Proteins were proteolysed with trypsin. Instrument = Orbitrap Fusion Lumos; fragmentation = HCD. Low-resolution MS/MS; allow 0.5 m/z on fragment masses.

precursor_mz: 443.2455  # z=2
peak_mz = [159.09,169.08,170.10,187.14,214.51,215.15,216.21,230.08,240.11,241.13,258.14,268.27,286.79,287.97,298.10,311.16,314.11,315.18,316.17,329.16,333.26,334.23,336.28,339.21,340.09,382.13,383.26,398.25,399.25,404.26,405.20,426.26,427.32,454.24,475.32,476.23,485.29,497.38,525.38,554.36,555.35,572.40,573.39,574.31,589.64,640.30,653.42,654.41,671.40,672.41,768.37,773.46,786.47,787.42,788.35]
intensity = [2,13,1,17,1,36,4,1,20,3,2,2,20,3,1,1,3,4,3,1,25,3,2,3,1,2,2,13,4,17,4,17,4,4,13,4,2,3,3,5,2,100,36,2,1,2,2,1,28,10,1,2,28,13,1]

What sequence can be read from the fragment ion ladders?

Precursor m/z 443.2455, charge 2+, neutral mass 884.476 Da.

For the y series, read from the C-terminus and start from water plus a proton (19.018):
y2 333.26: +314.24 = a gap, perhaps K/Q + W
y3 404.26: +71.00 = A
y4 475.32: +71.06 = A
y5 572.40: +97.08 = P
y6 671.40: +99.00 = V
y7 786.47: +115.07 = D
Taking the last y ion from MH+ leaves 99.01 = V

In the b series, reading runs from the N-terminus and begins at a proton (1.007):
b2 215.15: +214.14 = a gap, perhaps D + V, or L/I + T
b3 314.11: +98.96 = V

So far the sequence reads VDVPAA[314.24 Da], with masses in place of the unread parts.

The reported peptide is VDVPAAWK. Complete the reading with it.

WK accounts for the 314.24 gap (calc. 314.174).
Calculated mass 884.476 Da; observed 884.476 Da.

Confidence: confident
Peak labels: 572.40 [y5+] | 573.39 [y5+ 13C] | 215.15 [b2+] | 786.47 [y7+] | 671.40 [y6+] | 333.26 [y2+] | 286.79 [y5++] | 404.26 [y3+] | 187.14 [a2+] | 475.32 [y4+] | 787.42 [y7+ 13C] | 672.41 [y6+ 13C] | 554.36 [y5-H2O+] | 476.23 [y4+ 13C] | 405.20 [y3+ 13C] | 315.18 [y2-H2O+] | 525.38 [a6+] | 314.11 [b3+] | 653.42 [y6-H2O+]